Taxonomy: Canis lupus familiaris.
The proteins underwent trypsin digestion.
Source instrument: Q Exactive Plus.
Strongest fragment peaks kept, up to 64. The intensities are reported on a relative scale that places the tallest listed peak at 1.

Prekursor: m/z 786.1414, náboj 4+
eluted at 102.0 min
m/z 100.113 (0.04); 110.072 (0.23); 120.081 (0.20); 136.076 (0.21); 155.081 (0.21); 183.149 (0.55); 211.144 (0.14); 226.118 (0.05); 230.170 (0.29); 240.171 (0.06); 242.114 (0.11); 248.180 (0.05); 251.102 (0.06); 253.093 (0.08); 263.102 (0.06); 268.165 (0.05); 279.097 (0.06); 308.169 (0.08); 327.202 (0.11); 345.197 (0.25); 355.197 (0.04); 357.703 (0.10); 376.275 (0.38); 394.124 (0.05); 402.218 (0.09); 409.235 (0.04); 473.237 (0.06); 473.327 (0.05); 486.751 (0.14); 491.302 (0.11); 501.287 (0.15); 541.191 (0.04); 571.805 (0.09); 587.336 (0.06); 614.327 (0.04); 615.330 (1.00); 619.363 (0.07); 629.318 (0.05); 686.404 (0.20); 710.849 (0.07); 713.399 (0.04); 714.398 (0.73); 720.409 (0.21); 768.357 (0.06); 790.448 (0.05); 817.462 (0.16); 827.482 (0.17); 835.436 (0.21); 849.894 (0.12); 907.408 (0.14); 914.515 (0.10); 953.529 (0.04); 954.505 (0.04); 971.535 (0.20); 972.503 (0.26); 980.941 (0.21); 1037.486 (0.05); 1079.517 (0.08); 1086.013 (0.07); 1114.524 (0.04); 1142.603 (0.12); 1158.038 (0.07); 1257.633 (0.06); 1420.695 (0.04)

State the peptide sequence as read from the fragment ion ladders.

The 4+ precursor at m/z 786.1414 corresponds to a neutral mass of 3140.536 Da.

The y ions, taken from the C-terminus, build up from water plus a proton (19.018):
y1 376.275: +357.257 = K(+229.16)
y2 491.302: +115.027 = D
y3 619.363: +128.061 = Q
y4 720.409: +101.046 = T
y5 835.436: +115.027 = D
y6 972.503: +137.067 = H
y8 1142.603: +170.100 = a gap that may be A + V, or G + L/I (this step gives no order)
y9 1257.633: +115.030 = D
y10 1420.695: +163.062 = Y
Interval from the last y ion to the full peptide (MH+): 1720.85 = a stretch of undetermined residues

Reading from the N-terminal end, the b series starts at a proton (1.007):
b1 345.197: +344.190 = perhaps D, after taking off the terminal +229.16
b2 402.218: +57.021 = G
b3 501.287: +99.069 = V
b4 615.330: +114.043 = N
b5 714.398: +99.068 = V
b6 827.482: +113.084 = L/I
b7 914.515: +87.033 = S
b8 971.535: +57.020 = G

Joining the ladders at b 971.535 and y 1420.695: 750.32 = a stretch of undetermined residues

These singly charged ions give only part of the sequence: [344.190 Da]GVNVLSG[750.32 Da]YD[170.100 Da]HDTQDK(+229.16). Mass does not tell L from I, so L stands for either.

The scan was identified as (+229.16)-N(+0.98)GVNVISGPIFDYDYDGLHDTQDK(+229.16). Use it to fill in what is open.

344.190 Da is (+229.16)-N(+0.98), whose residues add up to 344.190.
750.32 Da is PIFDYD, whose residues add up to 750.322.
170.100 Da is GL, whose residues add up to 170.106.
Whole peptide: calculated 3140.534 Da, measured 3140.536.

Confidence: confident
Matched peaks: 110.072 imm H, 120.081 imm F, 136.076 imm Y, 155.081 int(GP), 183.149 int(PI-CO), 211.144 int(PI), 230.170 tag ion, 242.114 int(SGP), 251.102 int(DY-CO), 253.093 int(HD), 263.102 int(FD), 268.165 int(GPI), 279.097 int(DY), 327.202 int(NVI), 345.197 b1, 355.197 int(ISGP), 376.275 y1, 394.124 int(DYD), 402.218 b2, 473.237 int(PIFD), 486.751 y6^2+, 491.302 y2, 501.287 b3, 541.191 int(FDYD), 571.805 y8^2+, 587.336 a4, 615.330 b4, 619.363 y3, 629.318 y9^2+, 686.404 a5, 710.849 y10^2+, 714.398 b5, 720.409 y4, 768.357 y11^2+, 827.482 b6, 835.436 y5, 849.894 y12^2+, 907.408 y13^2+, 914.515 b7, 953.529 b8-H2O, 954.505 b8-NH3, 971.535 b8, 972.503 y6, 980.941 y14^2+, 1037.486 y15^2+, 1086.013 y16^2+, 1114.524 y17^2+, 1142.603 y8, 1158.038 y18^2+, 1257.633 y9, 1420.695 y10